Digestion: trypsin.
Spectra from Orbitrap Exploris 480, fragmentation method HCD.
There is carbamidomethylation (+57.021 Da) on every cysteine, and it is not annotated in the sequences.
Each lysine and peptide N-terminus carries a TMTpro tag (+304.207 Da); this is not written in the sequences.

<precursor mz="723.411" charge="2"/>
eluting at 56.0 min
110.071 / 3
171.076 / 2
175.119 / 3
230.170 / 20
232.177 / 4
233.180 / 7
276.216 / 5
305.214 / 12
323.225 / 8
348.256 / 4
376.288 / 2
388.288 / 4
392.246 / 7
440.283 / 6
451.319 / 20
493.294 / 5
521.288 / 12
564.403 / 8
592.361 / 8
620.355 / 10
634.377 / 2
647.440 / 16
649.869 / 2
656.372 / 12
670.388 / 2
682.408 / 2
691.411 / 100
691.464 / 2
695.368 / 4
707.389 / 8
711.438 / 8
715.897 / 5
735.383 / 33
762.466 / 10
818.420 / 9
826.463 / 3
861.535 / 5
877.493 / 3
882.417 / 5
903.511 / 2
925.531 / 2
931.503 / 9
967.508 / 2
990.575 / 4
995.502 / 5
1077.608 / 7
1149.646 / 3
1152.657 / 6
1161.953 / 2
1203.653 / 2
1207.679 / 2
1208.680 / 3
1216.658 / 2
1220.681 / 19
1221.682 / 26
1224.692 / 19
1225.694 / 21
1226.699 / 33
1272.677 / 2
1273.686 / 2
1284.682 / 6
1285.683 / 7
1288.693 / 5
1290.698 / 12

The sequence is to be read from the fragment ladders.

The precursor m/z of 723.411 at charge 2+ translates to a neutral mass of 1444.807 Da.

y ladder, starting at 19.018 for water plus a proton, read from the C-terminus:
y1 451.319: +432.301 = K(+304.21)
y2 564.403: +113.084 = L/I
y3 711.438: +147.035 = M(+15.99)
y4 826.463: +115.025 = D
y5 925.531: +99.068 = V
From the final y ion to the full peptide (MH+): 520.28 = maybe D + T, or E + S, after taking off the terminal +304.21; order not shown

b series (read from the N-terminus; start 1.007, a proton):
b1 392.246: +391.239 = S with the terminal +304.21
b2 521.288: +129.042 = E
b3 620.355: +99.067 = V
b4 735.383: +115.028 = D
b5 882.417: +147.034 = M(+15.99)
b6 995.502: +113.085 = L/I
Gap from the last b ion to MH+ - H2O: 432.30 = K(+304.21)

SEVDM(ox)LK is the matched peptide, and its calculated mass is 1444.809 Da. The masses do not tell L from I, so that choice is not read from the ladders.

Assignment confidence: 0.99
Marked peaks: 305.214 is cleaved tag; 392.246 is b1; 451.319 is y1; 493.294 is a2; 521.288 is b2; 564.403 is y2; 592.361 is a3; 620.355 is b3; 647.440 is y3-CH4SO; 691.411 is precursor-CH4SO²⁺; 707.389 is a4; 711.438 is y3; 735.383 is b4; 762.466 is y4-CH4SO; 818.420 is b5-CH4SO; 826.463 is y4; 861.535 is y5-CH4SO; 882.417 is b5; 925.531 is y5; 931.503 is b6-CH4SO; 967.508 is a6; 990.575 is y6-CH4SO; 995.502 is b6